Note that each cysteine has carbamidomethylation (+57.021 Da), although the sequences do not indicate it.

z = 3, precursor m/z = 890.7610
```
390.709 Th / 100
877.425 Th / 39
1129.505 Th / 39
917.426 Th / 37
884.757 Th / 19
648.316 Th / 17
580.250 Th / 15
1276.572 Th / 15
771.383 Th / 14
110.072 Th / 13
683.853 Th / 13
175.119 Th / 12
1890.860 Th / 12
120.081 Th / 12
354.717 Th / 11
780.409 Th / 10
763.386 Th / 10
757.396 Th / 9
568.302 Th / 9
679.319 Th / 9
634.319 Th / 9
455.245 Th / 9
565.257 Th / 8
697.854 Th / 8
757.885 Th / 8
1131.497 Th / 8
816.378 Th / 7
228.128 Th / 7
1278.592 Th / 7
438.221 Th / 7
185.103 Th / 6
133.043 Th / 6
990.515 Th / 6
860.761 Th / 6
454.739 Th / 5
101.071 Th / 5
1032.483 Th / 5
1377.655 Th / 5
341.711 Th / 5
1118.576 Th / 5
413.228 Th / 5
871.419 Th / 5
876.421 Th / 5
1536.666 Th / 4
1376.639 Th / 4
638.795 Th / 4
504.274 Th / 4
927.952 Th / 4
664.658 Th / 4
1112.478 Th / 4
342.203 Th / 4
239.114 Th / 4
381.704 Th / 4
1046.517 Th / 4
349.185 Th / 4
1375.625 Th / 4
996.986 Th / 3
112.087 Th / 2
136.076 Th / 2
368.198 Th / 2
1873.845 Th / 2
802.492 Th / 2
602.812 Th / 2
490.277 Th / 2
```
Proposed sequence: [Formyl]-RGGRPLDQVQCVFPDTHVACSSR [high]
Modified residues: formylation on the N-terminus
Molecular formula: C110H176N38O36S2
Mass error: +2.3 ppm
Bond coverage: 15 of 22
Protein match: NACHT, LRR and PYD domains-containing protein 3 (Nlrp3, Q8R4B8)
Position in protein: 694-716
Peak labels: y1 +R at 175.119; y3 +SS at 349.185; y5 +AC at 580.250; y6 +V at 679.319; y7 +H at 816.378; y8 +T at 917.426; y10 +PD at 1129.505; y10(2+) at 565.257; y11 +F at 1276.572; y11(2+) at 638.795; y16 at 1890.860; b1 +[Formyl]-R at 185.103; b4 +GGR at 455.245; b4(2+) at 228.128; b7 +PLD at 780.409; b7(2+) at 390.709; b8(2+) +Q at 454.739; b9(2+) +V at 504.274; b10(2+) +Q at 568.302; b11(2+) +C at 648.316; b12(2+) +V at 697.854; b13(2+) +F at 771.383; b15(2+) +PD at 877.425; b16(2+) +T at 927.952; y10-NH3 at 1112.478; y16-NH3 at 1873.845; b4-NH3 at 438.221; b7-NH3 at 763.386; b7-H2O(2+) at 381.704; b9-NH3 at 990.515; b10-NH3 at 1118.576; b11-NH3 at 1278.592; prec-H2O(3+) at 884.757; int TH at 239.114; imm. Q at 101.071; imm. H at 110.072; imm. R-NH3 at 112.087; imm. F at 120.081; imm. C(cam) at 133.043

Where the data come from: Species of origin: Mus musculus. The proteins were cleaved with trypsin. Spectra were acquired by HCD fragmentation; the instrument was Q Exactive HF.